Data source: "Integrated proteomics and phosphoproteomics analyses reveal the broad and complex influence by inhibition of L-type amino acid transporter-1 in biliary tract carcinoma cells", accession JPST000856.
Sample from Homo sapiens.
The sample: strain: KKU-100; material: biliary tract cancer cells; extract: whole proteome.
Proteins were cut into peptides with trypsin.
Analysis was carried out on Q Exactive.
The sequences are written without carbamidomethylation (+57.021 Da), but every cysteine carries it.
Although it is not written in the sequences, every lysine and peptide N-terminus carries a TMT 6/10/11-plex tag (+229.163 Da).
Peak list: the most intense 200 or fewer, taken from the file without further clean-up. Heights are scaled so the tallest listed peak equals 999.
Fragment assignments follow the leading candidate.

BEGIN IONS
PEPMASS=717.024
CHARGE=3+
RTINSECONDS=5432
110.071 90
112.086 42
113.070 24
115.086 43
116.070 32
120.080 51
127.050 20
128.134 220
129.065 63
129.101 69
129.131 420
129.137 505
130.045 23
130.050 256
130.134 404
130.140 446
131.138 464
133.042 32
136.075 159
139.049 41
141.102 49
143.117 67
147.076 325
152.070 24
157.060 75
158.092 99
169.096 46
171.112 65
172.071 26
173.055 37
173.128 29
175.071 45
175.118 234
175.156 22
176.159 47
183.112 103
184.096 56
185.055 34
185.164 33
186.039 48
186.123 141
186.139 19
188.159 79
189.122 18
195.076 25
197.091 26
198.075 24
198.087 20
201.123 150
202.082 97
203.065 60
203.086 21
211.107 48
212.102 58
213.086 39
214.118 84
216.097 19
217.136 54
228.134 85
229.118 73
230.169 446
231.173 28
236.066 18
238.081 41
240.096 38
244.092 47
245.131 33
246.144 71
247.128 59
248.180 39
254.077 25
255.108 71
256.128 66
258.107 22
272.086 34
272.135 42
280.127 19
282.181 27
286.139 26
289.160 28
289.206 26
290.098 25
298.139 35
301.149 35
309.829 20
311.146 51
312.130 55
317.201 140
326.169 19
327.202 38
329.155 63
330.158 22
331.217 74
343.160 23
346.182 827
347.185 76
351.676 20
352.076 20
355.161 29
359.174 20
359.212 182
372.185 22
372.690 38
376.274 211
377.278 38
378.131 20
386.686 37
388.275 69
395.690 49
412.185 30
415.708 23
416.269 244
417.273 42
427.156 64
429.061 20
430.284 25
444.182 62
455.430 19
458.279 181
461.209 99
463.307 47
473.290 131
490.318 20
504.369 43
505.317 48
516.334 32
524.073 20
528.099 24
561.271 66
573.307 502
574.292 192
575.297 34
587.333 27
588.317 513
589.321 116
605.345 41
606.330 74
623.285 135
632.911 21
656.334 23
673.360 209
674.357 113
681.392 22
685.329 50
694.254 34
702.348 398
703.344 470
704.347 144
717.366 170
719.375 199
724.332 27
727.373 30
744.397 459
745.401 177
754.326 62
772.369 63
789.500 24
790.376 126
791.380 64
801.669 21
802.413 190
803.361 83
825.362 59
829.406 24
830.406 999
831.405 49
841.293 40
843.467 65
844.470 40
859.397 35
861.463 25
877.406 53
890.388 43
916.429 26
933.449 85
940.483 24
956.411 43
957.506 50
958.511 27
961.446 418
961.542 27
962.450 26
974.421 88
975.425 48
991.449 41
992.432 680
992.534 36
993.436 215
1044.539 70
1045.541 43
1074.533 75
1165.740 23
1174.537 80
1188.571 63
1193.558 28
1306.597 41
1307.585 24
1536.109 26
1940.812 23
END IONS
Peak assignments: {"346.182": "y3", "992.432": "b8", "588.317": "b4", "129.137": "reporter ion", "703.344": "b5", "131.138": "reporter ion", "744.397": "y7", "130.140": "reporter ion", "230.169": "tag ion", "129.131": "reporter ion", "130.134": "reporter ion", "416.269": "b2", "175.118": "y1", "128.134": "reporter ion", "993.436": "b8 isotope", "673.360": "y6", "574.292": "y5", "745.401": "y7 isotope", "704.347": "b5 isotope", "317.201": "b1", "473.290": "b3", "790.376": "b6", "589.321": "b4 isotope", "674.357": "y6 isotope", "158.092": "y1-NH3", "461.209": "y4", "974.421": "b8-H2O", "1174.537": "b10-H2O", "347.185": "y3 isotope", "1044.539": "y10", "388.275": "a2", "843.467": "y8", "791.380": "b6 isotope", "772.369": "b6-H2O", "329.155": "y3-NH3", "444.182": "y4-NH3", "877.406": "b7", "957.506": "y9", "685.329": "b5-H2O", "975.425": "b8-H2O isotope", "1045.541": "y10 isotope", "112.086": "immonium R-NH3", "272.135": "y2-NH3", "417.273": "b2 isotope", "1306.597": "b11", "844.470": "y8 isotope", "301.149": "int SNV", "859.397": "b7-H2O", "575.297": "y5 isotope", "272.086": "int N[+0.9840]SS-H2O", "727.373": "y7-NH3", "231.173": "tag ion isotope", "289.160": "y2", "958.511": "y9 isotope", "289.206": "a1", "286.139": "int IDG", "290.098": "int N[+0.9840]SS", "940.483": "y9-NH3", "656.334": "y6-NH3", "372.185": "int SNVA", "330.158": "y3-NH3 isotope"}
Peptide call: SVGDN[+0.9840]SSDLSNVAVIDGNR (prob. 0.98)
Calculated monoisotopic mass: 2148.0498 Da
Matched intensity: 50%
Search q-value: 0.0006
Protein match: Elongator complex protein 1 (ELP1, O95163)
Protein's organism: Homo sapiens
Neutral mass: 2148.050 Da
Order taken from the database: none